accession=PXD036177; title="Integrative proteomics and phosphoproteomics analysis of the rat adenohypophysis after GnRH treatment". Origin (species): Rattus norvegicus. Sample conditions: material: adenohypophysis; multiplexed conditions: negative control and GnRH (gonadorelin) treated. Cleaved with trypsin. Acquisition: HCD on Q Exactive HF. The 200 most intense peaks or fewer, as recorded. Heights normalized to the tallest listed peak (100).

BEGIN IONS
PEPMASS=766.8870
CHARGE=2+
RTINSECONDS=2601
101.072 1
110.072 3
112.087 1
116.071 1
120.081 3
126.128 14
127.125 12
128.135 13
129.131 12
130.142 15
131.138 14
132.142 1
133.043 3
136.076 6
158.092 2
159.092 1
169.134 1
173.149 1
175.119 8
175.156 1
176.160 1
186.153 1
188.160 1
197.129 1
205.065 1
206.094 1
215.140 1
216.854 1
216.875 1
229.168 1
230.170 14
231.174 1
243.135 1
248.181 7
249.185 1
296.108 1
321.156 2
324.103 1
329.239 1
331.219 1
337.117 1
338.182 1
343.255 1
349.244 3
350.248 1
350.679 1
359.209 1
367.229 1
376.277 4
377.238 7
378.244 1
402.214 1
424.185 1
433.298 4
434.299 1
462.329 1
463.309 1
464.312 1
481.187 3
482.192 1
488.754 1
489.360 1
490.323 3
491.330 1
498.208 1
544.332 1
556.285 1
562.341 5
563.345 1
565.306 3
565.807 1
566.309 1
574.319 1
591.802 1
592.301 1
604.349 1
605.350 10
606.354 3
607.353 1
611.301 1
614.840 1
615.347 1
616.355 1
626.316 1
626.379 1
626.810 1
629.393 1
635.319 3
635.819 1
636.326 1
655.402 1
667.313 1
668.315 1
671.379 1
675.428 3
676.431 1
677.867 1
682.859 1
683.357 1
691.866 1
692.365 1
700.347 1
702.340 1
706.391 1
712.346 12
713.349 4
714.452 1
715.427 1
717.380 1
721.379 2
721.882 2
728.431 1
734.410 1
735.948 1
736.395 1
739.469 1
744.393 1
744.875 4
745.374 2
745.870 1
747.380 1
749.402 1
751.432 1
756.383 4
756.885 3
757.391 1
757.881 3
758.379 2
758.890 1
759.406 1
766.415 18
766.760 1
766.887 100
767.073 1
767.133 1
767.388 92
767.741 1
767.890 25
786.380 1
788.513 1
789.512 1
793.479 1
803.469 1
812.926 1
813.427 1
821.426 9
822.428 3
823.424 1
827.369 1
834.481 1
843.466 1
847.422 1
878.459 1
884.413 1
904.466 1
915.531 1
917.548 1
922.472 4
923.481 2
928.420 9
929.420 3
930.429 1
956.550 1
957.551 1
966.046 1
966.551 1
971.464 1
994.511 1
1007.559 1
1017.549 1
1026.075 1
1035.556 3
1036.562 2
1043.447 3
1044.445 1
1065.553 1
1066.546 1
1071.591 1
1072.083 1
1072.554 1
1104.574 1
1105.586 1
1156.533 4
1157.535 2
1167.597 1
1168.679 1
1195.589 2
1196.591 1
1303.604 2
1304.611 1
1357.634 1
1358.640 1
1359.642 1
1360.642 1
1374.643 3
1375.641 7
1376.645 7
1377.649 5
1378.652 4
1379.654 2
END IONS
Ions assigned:
  175.119 y1+ +R
  338.182 y2+ +Y
  498.208 y3+ +C(cam)
  611.301 y4+ +I
  712.346 y5+ +T
  827.369 y6+ +D
  928.420 y7+ +T
  1043.447 y8+ +D
  1156.533 y9+ +L
  377.238 b1+ +(tmt)-F
  490.323 b2+ +L
  605.350 b3+ +D
  706.391 b4+ +T
  821.426 b5+ +D
  922.472 b6+ +T
  1035.556 b7+ +I
  1195.589 b8+ +C(cam)
  1358.640 b9+ +Y
  158.092 y1-NH3+
  321.156 y2-NH3+
  481.187 y3-NH3+
  904.466 b6-H2O+
  1017.549 b7-H2O+
  349.244 a1+
  462.329 a2+
  1007.559 a7+
  1167.597 a8+
  757.881 prec-H2O++
  766.887 prec++
  197.129 int. TI-H2O
  215.140 int. TI
  296.108 int. C(cam)Y-CO
  324.103 int. C(cam)Y
  112.087 immonium R-NH3
  120.081 immonium F
  133.043 immonium C(cam)
  136.076 immonium Y
  230.170 cleaved tag
  126.128 reporter
  127.125 reporter
  128.135 reporter
  129.131 reporter
  130.142 reporter
  131.138 reporter
  132.142 reporter M+1
  231.174 cleaved tag M+1
  350.248 a1+ M+1
  378.244 b1+ M+1
  482.192 y3-NH3+ M+1
  491.330 b2+ M+1
  606.354 b3+ M+1
  607.353 b3+ M+2
  713.349 y5+ M+1
  758.379 prec-H2O++ M+1
  767.388 prec++ M+1
  767.890 prec++ M+2
  822.428 b5+ M+1
  823.424 b5+ M+2
  923.481 b6+ M+1
  929.420 y7+ M+1
  930.429 y7+ M+2
  1036.562 b7+ M+1
  1044.445 y8+ M+1
  1157.535 y9+ M+1
  1196.591 b8+ M+1
  1359.642 b9+ M+1
  1360.642 b9+ M+2
Proposed peptide: (tmt)-FLDTDTIC(cam)YR
ID confidence: firm, 99%
Modified residues: a TMT 6/10/11-plex tag on the N-terminus and carbamidomethylation on C8
Molecular formula: C65[13C]4H106N15[15N]O21S
Monoisotopic mass: 1531.7544 Da
Share of listed intensity explained: 72%
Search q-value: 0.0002
Organism: Rattus norvegicus
Measured neutral mass: 1531.759 Da
Order not fixed by the main ion series: none